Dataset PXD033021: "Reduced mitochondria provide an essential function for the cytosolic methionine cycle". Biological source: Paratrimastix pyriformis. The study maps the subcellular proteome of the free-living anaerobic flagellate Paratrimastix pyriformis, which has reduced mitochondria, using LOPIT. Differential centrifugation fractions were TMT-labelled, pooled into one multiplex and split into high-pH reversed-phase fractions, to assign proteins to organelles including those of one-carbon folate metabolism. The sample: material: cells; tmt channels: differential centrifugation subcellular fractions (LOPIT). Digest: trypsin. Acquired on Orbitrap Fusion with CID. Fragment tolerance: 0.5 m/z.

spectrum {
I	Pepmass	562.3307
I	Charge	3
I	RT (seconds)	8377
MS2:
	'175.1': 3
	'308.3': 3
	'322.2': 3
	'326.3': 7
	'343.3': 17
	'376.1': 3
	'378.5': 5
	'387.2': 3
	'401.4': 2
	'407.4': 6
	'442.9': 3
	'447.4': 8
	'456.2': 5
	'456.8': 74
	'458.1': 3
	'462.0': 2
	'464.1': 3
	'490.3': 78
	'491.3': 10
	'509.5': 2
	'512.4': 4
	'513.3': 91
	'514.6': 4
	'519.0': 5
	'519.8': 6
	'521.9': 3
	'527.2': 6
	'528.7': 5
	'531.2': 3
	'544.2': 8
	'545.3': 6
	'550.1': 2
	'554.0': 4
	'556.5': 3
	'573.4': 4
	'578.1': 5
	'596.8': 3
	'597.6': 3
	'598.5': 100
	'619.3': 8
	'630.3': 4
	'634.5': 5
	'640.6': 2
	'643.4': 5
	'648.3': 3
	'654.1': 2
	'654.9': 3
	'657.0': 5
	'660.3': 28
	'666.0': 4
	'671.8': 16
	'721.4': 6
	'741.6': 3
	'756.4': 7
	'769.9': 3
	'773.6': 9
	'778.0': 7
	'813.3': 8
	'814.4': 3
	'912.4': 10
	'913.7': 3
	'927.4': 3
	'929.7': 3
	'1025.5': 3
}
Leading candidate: (tmt)-GC(cam)PVLGVLVAFPAR
Reliability: 99%
Runners-up: none in contention
Modifications: a TMT 6/10/11-plex tag on the N-terminus and carbamidomethylation on C2 | Elemental formula: C75[13C]4H130N19[15N]O18S | Error: +0.3 ppm | Bond coverage: 9 of 13 | Organism: Paratrimastix pyriformis | Neutral mass: 1683.970 Da
Peak assignments:
  598.5 b10²⁺
  513.3 b8²⁺
  490.3 y4
  456.8 b7²⁺
  660.3 y6
  343.3 y3
  671.8 b11²⁺
  912.4 b7
  491.3 y4 isotope
  773.6 y7
  447.4 b2
  544.2 b3
  813.3 b6
  1025.5 b8
  521.9 y10²⁺
  814.4 b6 isotope
  175.1 y1